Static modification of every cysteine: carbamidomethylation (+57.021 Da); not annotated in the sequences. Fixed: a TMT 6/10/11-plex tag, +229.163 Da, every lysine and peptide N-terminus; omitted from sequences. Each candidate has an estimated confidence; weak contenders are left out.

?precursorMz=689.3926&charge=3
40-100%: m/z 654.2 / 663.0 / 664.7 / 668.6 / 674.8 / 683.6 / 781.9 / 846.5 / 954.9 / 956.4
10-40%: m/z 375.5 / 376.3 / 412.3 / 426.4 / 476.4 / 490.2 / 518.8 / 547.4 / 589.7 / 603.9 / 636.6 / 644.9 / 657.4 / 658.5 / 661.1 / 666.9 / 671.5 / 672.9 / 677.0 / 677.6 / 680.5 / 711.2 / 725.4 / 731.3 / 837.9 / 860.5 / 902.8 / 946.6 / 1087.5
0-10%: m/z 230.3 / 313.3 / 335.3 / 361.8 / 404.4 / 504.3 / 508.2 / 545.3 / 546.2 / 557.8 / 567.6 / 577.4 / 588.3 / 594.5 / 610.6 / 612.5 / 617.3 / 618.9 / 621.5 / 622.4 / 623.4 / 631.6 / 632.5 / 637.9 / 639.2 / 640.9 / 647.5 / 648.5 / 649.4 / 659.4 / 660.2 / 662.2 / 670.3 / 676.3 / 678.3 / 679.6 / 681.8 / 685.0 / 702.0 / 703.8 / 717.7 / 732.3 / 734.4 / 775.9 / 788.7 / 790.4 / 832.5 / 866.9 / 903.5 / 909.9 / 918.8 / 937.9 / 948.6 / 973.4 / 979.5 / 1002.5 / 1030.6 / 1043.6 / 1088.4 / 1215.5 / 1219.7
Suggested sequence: KYTQGGLENLELSR
Confidence: very strong
Mods: only the fixed ones | Calculated mass: 2065.1573 Da | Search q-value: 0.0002 | Protein match: ER membrane protein complex subunit 2 (Emc2, Q9CRD2) | Residues: 199-212 | Organism: Mus musculus | Measured neutral mass: 2065.156 Da | Residues the ladder does not order: K1-T3
Assigned peaks: 426.4: b3^2+ | 490.2: b4^2+ | 504.3: y4 | 518.8: b5^2+ | 547.4: b6^2+ | 603.9: b7^2+ | 617.3: y5 | 668.6: b8^2+ | 683.6: p-H2O^3+ | 725.4: b9^2+ | 731.3: y6 | 732.3: y6 13C | 781.9: b10^2+ | 837.9: b11-NH3^2+ or b11-H2O^2+ | 846.5: b11^2+ | 860.5: y7 | 903.5: b12^2+ | 946.6: b13^2+ | 973.4: y8 | 979.5: b4 | 1030.6: y9 | 1087.5: y10 | 1088.4: y10 13C | 1215.5: y11

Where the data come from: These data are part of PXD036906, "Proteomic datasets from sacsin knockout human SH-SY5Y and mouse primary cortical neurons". The specimen is from Mus musculus. The enzyme used for digestion was trypsin. The data were collected using CID fragmentation. Fragment masses are of low resolution, good to about 0.5 m/z.